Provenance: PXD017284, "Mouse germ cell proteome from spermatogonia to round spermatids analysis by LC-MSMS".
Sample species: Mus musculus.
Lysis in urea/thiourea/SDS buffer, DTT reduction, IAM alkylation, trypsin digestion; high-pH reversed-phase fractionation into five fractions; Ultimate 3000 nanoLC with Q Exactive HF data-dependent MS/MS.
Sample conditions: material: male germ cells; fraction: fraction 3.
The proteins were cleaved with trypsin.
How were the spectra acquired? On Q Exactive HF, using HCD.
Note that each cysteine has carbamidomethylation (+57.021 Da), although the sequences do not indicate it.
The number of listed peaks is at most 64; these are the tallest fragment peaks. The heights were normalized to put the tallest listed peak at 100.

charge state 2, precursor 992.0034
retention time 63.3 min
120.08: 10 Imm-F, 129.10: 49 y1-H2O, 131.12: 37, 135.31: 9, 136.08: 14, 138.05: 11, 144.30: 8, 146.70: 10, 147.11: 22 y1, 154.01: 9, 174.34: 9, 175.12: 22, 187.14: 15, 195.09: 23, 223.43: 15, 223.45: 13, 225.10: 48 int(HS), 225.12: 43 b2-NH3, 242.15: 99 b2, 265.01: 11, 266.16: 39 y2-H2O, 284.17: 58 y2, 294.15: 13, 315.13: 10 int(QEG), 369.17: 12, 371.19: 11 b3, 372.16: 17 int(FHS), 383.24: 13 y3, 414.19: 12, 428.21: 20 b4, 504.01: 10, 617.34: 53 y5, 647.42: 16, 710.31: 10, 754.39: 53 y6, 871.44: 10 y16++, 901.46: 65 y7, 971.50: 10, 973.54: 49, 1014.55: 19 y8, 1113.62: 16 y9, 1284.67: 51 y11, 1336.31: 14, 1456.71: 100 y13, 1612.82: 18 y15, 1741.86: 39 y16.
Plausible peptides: {"IQEGVGN[+0.9840]GNVLFHSFVHK": "confident"}
Molecular formula: C90H135N25O26; Calculated monoisotopic mass: 1982.0010 Da; Explained intensity: 71%; Precursor neutral mass: 1981.992 Da; Order not fixed by the main ion series: I1-Q2, G6-N7, G8-N9, S14-F15